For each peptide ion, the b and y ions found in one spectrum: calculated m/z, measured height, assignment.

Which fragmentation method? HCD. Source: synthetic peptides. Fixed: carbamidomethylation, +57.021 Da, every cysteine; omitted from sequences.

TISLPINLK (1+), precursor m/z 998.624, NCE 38
BEGIN PEAKS
147.113 0.271 [y(1)]
215.139 0.824 [b(2)]
260.197 0.294 [y(2)]
302.171 0.694 [b(3)]
374.240 0.835 [y(3)]
415.255 0.035 [b(4)]
487.324 0.118 [y(4)]
512.308 0.059 [b(5)]
584.377 1.000 [y(5)]
697.461 0.059 [y(6)]
784.493 0.071 [y(7)]
END PEAKS

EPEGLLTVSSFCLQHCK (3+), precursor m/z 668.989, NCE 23
BEGIN PEAKS
444.202 0.010 [y(3)]
540.242 0.020 [y(8)^2+]
583.758 0.100 [y(9)^2+]
633.292 0.130 [y(10)^2+]
683.816 0.490 [y(11)^2+]
740.358 1.000 [y(12)^2+]
796.900 0.080 [y(13)^2+]
825.411 0.200 [y(14)^2+]
845.376 0.010 [y(6)]
889.932 0.150 [y(15)^2+]
1079.476 0.010 [y(8)]
1166.508 0.020 [y(9)]
END PEAKS

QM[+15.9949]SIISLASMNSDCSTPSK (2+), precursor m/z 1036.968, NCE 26
BEGIN PEAKS
147.113 0.060 [y(1)]
276.101 0.100 [b(2)]
331.198 0.770 [y(3)]
363.133 0.090 [b(3)]
432.245 0.100 [y(4)]
476.217 0.270 [b(4)]
589.301 0.310 [b(5)]
676.333 0.090 [b(6)]
860.455 0.270 [b(8)]
881.367 0.100 [y(8)]
995.410 0.500 [y(9)]
1126.450 0.270 [y(10)]
1213.482 0.920 [y(11)]
1284.520 1.000 [y(12)]
1397.604 0.120 [y(13)]
1484.636 0.670 [y(14)]
1597.720 0.280 [y(15)]
END PEAKS

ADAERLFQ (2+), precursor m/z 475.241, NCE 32
BEGIN PEAKS
147.076 0.510 [y(1)]
187.071 0.360 [b(2)]
258.108 0.050 [b(3)]
294.145 0.170 [y(2)]
382.208 0.030 [y(6)^2+]
407.229 0.020 [y(3)]
543.252 0.300 [b(5)]
563.330 0.240 [y(4)]
656.336 0.210 [b(6)]
692.373 0.320 [y(5)]
763.410 1.000 [y(6)]
803.405 0.230 [b(7)]
878.437 0.420 [y(7)]
END PEAKS

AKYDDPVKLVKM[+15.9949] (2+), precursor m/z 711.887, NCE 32
BEGIN PEAKS
166.053 0.820 [y(1)]
200.139 0.860 [b(2)]
294.148 1.000 [y(2)]
363.203 0.290 [b(3)]
393.217 0.290 [y(3)]
395.193 0.130 [b(7)^2+]
415.762 0.090 [y(7)^2+]
473.276 0.080 [y(8)^2+]
478.230 0.200 [b(4)]
506.301 0.170 [y(4)]
593.257 0.810 [b(5)]
612.321 0.130 [y(10)^2+]
629.364 0.200 [b(11)^2+]
634.396 0.290 [y(5)]
676.368 0.230 [y(11)^2+]
789.378 0.190 [b(7)]
830.517 0.930 [y(7)]
917.473 0.280 [b(8)]
945.544 0.200 [y(8)]
1030.557 0.290 [b(9)]
1060.571 0.310 [y(9)]
1129.625 0.750 [b(10)]
1223.634 0.610 [y(10)]
END PEAKS

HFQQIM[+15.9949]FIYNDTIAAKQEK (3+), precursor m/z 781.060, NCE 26
BEGIN PEAKS
147.113 0.260 [y(1)]
271.130 0.060 [b(4)^2+]
285.135 0.520 [b(2)]
327.672 0.190 [b(5)^2+]
337.695 0.070 [y(6)^2+]
394.237 0.100 [y(7)^2+]
401.189 1.000 [b(6)^2+]
404.214 0.150 [y(3)]
413.193 0.080 [b(3)]
444.761 0.250 [y(8)^2+]
474.723 0.450 [b(7)^2+]
502.275 0.140 [y(9)^2+]
531.266 0.250 [b(8)^2+]
532.309 0.180 [y(4)]
541.252 0.220 [b(4)]
559.296 0.220 [y(10)^2+]
603.346 0.240 [y(5)]
612.797 0.150 [b(9)^2+]
640.828 0.310 [y(11)^2+]
654.336 0.400 [b(5)]
674.383 1.000 [y(6)]
697.370 0.100 [y(12)^2+]
727.332 0.110 [b(11)^2+]
777.856 0.320 [b(12)^2+]
787.467 0.500 [y(7)]
801.371 0.750 [b(6)]
844.422 0.180 [y(14)^2+]
888.515 0.410 [y(8)]
948.440 0.930 [b(7)]
964.993 0.130 [y(16)^2+]
1003.542 0.510 [y(9)]
1029.022 0.300 [y(17)^2+]
1033.512 0.190 [b(17)^2+]
1061.524 0.820 [b(8)]
1098.033 0.140 [b(18)^2+]
1102.556 0.210 [y(18)^2+]
1117.585 0.690 [y(10)]
1224.587 0.290 [b(9)]
1280.648 0.960 [y(11)]
1338.630 0.090 [b(10)]
1393.732 0.100 [y(12)]
1453.657 0.070 [b(11)]
1540.801 0.080 [y(13)]
END PEAKS

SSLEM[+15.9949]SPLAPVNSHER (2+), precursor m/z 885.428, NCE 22
BEGIN PEAKS
175.119 0.070 [y(1)]
304.162 0.060 [y(2)]
417.198 0.080 [b(4)]
441.220 0.030 [y(3)]
528.253 0.060 [y(4)]
560.299 0.030 [y(10)^2+]
564.233 0.140 [b(5)]
603.815 0.020 [y(11)^2+]
642.295 0.080 [y(5)]
651.265 0.180 [b(6)]
677.333 0.170 [y(12)^2+]
741.364 0.050 [y(6)]
741.854 0.180 [y(13)^2+]
798.396 0.150 [y(14)^2+]
838.417 1.000 [y(7)]
861.402 0.130 [b(8)]
909.454 0.270 [y(8)]
932.439 0.410 [b(9)]
1022.538 0.040 [y(9)]
1119.591 0.570 [y(10)]
1128.561 0.030 [b(11)]
1206.623 0.220 [y(11)]
1353.658 0.040 [y(12)]
1595.737 0.030 [b(15)]
END PEAKS

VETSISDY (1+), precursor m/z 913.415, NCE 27
BEGIN PEAKS
182.081 0.250 [y(1)]
229.118 1.000 [b(2)]
297.108 0.188 [y(2)]
330.166 0.812 [b(3)]
384.140 0.396 [y(3)]
417.198 0.854 [b(4)]
497.224 0.146 [y(4)]
530.282 0.354 [b(5)]
617.314 0.208 [b(6)]
685.304 0.167 [y(6)]
732.341 0.667 [b(7)]
END PEAKS

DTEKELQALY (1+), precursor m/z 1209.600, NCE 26
BEGIN PEAKS
346.124 0.030 [b(3)]
474.219 0.080 [b(4)]
494.261 0.010 [y(4)]
603.262 0.310 [b(5)]
607.345 0.010 [y(5)]
716.346 0.460 [b(6)]
736.388 0.020 [y(6)]
844.405 0.390 [b(7)]
864.483 0.080 [y(7)]
915.442 0.570 [b(8)]
993.525 0.060 [y(8)]
1028.526 1.000 [b(9)]
1094.573 0.050 [y(9)]
END PEAKS

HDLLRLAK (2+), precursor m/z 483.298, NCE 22
BEGIN PEAKS
147.113 0.180 [y(1)]
218.150 0.040 [y(2)]
253.093 0.870 [b(2)]
331.234 0.030 [y(3)]
366.177 0.160 [b(3)]
374.727 0.030 [b(6)^2+]
410.245 0.390 [b(7)^2+]
414.769 0.080 [y(7)^2+]
479.261 0.070 [b(4)]
487.335 0.100 [y(4)]
600.419 0.240 [y(5)]
713.503 0.980 [y(6)]
748.446 0.080 [b(6)]
819.484 0.210 [b(7)]
828.530 1.000 [y(7)]
END PEAKS

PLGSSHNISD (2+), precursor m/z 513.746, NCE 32
BEGIN PEAKS
134.045 0.040 [y(1)]
211.144 0.190 [b(2)]
221.077 0.130 [y(2)]
268.166 0.030 [b(3)]
290.148 0.230 [b(6)^2+]
347.169 1.000 [b(7)^2+]
355.198 0.010 [b(4)]
403.711 0.120 [b(8)^2+]
447.227 0.070 [b(9)^2+]
579.289 0.160 [b(6)]
585.263 0.050 [y(5)]
672.295 0.020 [y(6)]
693.331 0.190 [b(7)]
759.327 0.020 [y(7)]
806.416 0.050 [b(8)]
816.348 0.280 [y(8)]
929.432 0.200 [y(9)]
END PEAKS

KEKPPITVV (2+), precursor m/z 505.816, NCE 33
BEGIN PEAKS
118.086 0.300 [y(1)]
217.155 0.850 [y(2)]
242.150 0.020 [b(4)^2+]
258.145 0.120 [b(2)]
290.676 0.110 [b(5)^2+]
318.202 0.160 [y(3)]
347.218 0.130 [b(6)^2+]
386.240 0.300 [b(3)]
397.742 0.410 [b(7)^2+]
447.276 0.500 [b(8)^2+]
483.293 0.150 [b(4)]
528.339 0.070 [y(5)]
580.345 0.140 [b(5)]
625.392 0.720 [y(6)]
693.429 0.800 [b(6)]
753.487 0.190 [y(7)]
794.477 1.000 [b(7)]
882.529 0.220 [y(8)]
893.545 0.270 [b(8)]
END PEAKS

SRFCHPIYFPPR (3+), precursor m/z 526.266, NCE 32
BEGIN PEAKS
175.119 0.090 [y(1)]
244.140 0.020 [b(2)]
272.172 0.040 [y(2)]
344.653 0.200 [b(5)^2+]
369.224 0.250 [y(3)]
391.209 0.010 [b(3)]
393.179 0.110 [b(6)^2+]
445.250 0.150 [y(7)^2+]
449.721 0.170 [b(7)^2+]
516.293 0.270 [y(4)]
531.253 0.100 [b(8)^2+]
551.240 0.130 [b(4)]
604.787 0.020 [b(9)^2+]
679.356 1.000 [y(5)]
688.298 0.790 [b(5)]
745.380 0.020 [y(11)^2+]
792.440 0.180 [y(6)]
889.493 0.150 [y(7)]
END PEAKS